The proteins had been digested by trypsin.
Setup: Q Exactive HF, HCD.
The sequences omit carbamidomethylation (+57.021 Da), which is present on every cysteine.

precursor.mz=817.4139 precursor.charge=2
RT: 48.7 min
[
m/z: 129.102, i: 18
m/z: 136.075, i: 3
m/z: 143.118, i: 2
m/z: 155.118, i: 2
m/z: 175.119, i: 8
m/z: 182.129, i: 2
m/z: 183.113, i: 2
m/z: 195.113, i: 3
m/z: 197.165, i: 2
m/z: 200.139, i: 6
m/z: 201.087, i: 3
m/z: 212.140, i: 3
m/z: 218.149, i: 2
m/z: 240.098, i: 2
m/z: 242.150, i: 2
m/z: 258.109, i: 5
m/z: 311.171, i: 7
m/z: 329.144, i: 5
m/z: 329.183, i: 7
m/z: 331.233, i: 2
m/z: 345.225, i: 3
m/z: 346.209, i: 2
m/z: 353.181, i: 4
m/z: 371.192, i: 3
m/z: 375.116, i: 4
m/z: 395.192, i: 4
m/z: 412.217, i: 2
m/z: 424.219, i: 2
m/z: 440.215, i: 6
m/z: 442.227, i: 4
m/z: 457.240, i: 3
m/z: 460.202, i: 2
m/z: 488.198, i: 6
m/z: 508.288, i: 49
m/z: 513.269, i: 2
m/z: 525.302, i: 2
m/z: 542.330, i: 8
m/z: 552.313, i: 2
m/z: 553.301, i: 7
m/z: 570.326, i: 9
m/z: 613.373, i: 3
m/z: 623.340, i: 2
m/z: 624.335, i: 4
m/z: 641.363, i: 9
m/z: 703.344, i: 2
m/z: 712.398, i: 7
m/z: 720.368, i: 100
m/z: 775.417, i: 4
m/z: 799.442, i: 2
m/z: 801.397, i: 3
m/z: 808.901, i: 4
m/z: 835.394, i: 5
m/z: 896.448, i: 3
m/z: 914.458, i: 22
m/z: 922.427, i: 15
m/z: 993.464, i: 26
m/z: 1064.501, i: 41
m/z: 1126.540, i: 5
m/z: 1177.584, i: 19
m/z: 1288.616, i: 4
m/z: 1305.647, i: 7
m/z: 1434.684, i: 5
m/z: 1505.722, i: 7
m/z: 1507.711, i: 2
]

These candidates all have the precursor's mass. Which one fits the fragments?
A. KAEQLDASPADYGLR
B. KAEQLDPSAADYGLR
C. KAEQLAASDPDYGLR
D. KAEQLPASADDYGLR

The answer is C.

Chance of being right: 0.99
Peak labels: 720.368 -> y6, 508.288 -> y4, 1064.501 -> y10, 993.464 -> y9, 914.458 -> b9, 1177.584 -> y11, 922.427 -> y8, 641.363 -> b6, 570.326 -> b5, 542.330 -> a5, 175.119 -> y1, 311.171 -> b3-H2O, 1505.722 -> y14, 329.183 -> b3, 712.398 -> b7, 1305.647 -> y12, 553.301 -> b5-NH3, 440.215 -> b4-NH3, 200.139 -> b2, 1126.540 -> b11, 835.394 -> y7, 329.144 -> int. AEQ, 1434.684 -> y13, 258.109 -> int. EQ, 353.181 -> int. EQL-H2O, 808.901 -> precursor-NH3(2+), 442.227 -> int. AEQL, 1288.616 -> y12-NH3, 624.335 -> b6-NH3, 371.192 -> int. EQL, 457.240 -> b4, 201.087 -> int. AE, 896.448 -> b9-H2O, 345.225 -> y3, 136.075 -> imm Y, 552.313 -> b5-H2O, 182.129 -> b2-H2O, 183.113 -> b2-NH3, 703.344 -> y6-NH3, 242.150 -> int. QL, 240.098 -> int. EQ-H2O